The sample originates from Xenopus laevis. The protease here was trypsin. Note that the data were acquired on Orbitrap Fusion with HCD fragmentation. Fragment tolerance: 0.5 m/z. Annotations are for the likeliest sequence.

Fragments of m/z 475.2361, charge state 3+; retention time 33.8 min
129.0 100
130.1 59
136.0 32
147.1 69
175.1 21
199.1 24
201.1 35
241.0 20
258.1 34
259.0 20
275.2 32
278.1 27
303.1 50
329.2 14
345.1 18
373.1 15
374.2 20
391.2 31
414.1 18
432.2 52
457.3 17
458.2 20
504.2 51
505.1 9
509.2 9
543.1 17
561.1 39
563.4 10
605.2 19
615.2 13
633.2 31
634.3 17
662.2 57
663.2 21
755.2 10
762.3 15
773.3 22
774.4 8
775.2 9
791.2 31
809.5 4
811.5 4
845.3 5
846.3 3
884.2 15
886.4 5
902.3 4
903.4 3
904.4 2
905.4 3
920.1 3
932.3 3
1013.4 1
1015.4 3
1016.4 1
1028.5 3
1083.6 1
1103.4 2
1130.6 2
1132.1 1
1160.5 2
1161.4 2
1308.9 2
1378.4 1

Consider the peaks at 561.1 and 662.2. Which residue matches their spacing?
The separation is 101.1, consistent with threonine (T) at residue mass 101.0.

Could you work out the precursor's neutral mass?
1422.686 Da = 3 × (m/z − 1.00728).

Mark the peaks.
y1 +K (147.1) | y3 +GV (303.1) | y4 +E (432.2) | y5 +E (561.1) | y6 +T (662.2) | y7 +E (791.2) | b3 +KFD (391.2) | b4 +L (504.2) | b5 +E (633.2) | b6 +E (762.3) | y1-H2O (129.0) | y4-H2O (414.1) | y5-H2O (543.1) | y8-H2O (902.3) | y9-H2O (1015.4) | b2-H2O (258.1) | b5-H2O (615.2) | b7-H2O (845.3) | b9-H2O (1103.4) | b10-H2O (1160.5) | a5 (605.2) | b4 13C (505.1) | b5 13C (634.3) | y6 13C (663.2) | y8-H2O 13C (903.4) | y9-H2O 13C (1016.4)

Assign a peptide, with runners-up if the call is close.
KFDLEETEEGVK
Confidence in the match: 99%

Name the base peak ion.
Peak m/z 129.0 -> y1-H2O: the last residue (K), charge 1+ after loss of water.

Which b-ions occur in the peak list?
b3, b4, b5 and b6.

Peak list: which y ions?
y1, y3, y4, y5, y6 and y7.